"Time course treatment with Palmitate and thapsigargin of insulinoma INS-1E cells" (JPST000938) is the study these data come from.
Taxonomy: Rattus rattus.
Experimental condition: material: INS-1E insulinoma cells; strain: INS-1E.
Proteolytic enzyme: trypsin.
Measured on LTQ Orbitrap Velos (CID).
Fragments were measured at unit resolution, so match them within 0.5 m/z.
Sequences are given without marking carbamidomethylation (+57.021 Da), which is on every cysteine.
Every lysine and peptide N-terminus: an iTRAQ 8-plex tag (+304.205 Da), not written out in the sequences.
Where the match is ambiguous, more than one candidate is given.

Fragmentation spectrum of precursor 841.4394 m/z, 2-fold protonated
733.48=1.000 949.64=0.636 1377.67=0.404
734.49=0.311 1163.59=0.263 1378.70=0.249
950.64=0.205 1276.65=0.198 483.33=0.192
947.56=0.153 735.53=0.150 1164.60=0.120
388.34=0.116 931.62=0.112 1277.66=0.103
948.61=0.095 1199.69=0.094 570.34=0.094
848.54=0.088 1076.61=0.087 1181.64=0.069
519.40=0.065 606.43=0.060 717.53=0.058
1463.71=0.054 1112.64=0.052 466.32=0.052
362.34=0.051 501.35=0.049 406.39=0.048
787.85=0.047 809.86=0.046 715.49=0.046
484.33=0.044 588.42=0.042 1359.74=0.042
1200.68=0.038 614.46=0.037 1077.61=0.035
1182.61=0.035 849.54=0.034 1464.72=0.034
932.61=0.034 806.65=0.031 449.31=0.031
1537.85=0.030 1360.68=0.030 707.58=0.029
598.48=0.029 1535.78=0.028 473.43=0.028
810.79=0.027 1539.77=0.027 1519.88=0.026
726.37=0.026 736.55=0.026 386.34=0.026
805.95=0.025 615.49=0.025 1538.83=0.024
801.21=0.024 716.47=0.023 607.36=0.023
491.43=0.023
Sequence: TLSEVDYSPGPGR (0.99)
Modified residues: only the fixed ones; Molecular formula: C66[13C]7H116N19[15N]O25; Mass error: +1.0 ppm; Backbone bonds with an ion: 9 of 12; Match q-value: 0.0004; Protein match: Phosphatidylinositol 3,4,5-trisphosphate 5-phosphatase 2 (Inppl1, Q9WVR3); Position in protein: 1130-1142; Neutral mass: 1680.864 Da; Order taken from the database: G10-R13
Peak labels: 386.34 y4, 406.39 b1, 466.32 y5-NH3, 483.33 y5, 484.33 y5 13C, 491.43 a2, 501.35 b2-H2O, 519.40 b2, 570.34 y6, 588.42 b3-H2O, 606.43 b3, 607.36 b3 13C, 707.58 a4, 715.49 y7-H2O, 717.53 b4-H2O, 733.48 y7, 734.49 y7 13C, 735.53 b4, 736.55 b4 13C, 806.65 a5, 848.54 y8, 849.54 y8 13C, 931.62 b6-H2O, 932.61 b6-H2O 13C, 947.56 y9, 948.61 y9 13C, 949.64 b6, 950.64 b6 13C, 1076.61 y10, 1077.61 y10 13C, 1112.64 b7, 1163.59 y11, 1164.60 y11 13C, 1181.64 b8-H2O, 1182.61 b8-H2O 13C, 1199.69 b8, 1200.68 b8 13C, 1276.65 y12, 1277.66 y12 13C